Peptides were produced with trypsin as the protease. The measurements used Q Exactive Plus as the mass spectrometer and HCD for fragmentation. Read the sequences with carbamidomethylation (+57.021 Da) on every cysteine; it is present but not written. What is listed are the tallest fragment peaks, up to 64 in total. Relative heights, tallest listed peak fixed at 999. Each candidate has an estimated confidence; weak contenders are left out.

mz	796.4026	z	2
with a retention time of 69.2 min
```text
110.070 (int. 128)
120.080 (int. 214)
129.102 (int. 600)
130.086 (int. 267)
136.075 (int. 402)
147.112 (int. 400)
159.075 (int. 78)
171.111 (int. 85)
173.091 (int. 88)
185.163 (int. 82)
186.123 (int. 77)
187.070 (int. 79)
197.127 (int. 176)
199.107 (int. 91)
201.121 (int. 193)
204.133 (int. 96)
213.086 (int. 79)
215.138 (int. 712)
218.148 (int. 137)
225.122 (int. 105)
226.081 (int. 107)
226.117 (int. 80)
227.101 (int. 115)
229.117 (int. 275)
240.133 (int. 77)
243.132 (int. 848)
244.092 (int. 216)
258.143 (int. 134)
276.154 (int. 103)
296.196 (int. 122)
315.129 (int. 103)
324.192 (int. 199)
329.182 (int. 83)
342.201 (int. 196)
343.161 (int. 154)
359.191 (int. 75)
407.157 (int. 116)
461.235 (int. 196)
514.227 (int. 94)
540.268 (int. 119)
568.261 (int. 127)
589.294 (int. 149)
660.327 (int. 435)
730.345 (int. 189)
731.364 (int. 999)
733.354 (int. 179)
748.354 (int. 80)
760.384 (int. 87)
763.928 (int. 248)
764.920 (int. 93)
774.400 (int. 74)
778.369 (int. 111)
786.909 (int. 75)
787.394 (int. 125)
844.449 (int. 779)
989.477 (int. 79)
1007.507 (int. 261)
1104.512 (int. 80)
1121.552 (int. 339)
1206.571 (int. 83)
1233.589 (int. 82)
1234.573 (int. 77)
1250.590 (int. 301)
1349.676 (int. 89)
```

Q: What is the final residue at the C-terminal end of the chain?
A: K = lysine.

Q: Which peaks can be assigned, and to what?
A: 147.112 y1 +K | 218.148 y2 +A | 461.235 y4 +NE | 589.294 y5 +Q | 660.327 y6 +A | 731.364 y7 +A | 844.449 y8 +I | 1007.507 y9 +Y | 1121.552 y10 +N | 1250.590 y11 +E | 243.132 b2 +EL | 342.201 b3 +V | 129.102 y1-H2O | 130.086 y1-NH3 | 201.121 y2-NH3 | 329.182 y3-H2O | 225.122 b2-H2O | 324.192 b3-H2O | 568.261 b5-NH3 | 215.138 a2 | 787.394 prec-H2O²⁺ | 226.081 internal EN-H2O | 229.117 internal VE | 244.092 internal EN | 315.129 internal NEA | 343.161 internal VEN | 407.157 internal ENY | 136.075 Imm-Y

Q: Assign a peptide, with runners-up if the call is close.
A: ELVENYIAAQNEAK 99%

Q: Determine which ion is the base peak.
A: The signal at m/z 731.364 corresponds to y7, namely the last 7 residues (AAQNEAK), charge 1+.

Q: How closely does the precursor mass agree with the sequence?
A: Against the calculated m/z of 796.4018, the error is +1.1 ppm.

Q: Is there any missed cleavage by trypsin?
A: No site was missed.

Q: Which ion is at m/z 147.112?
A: The ion at m/z 147.112 is y1, corresponding to the last residue (K), charge 1+.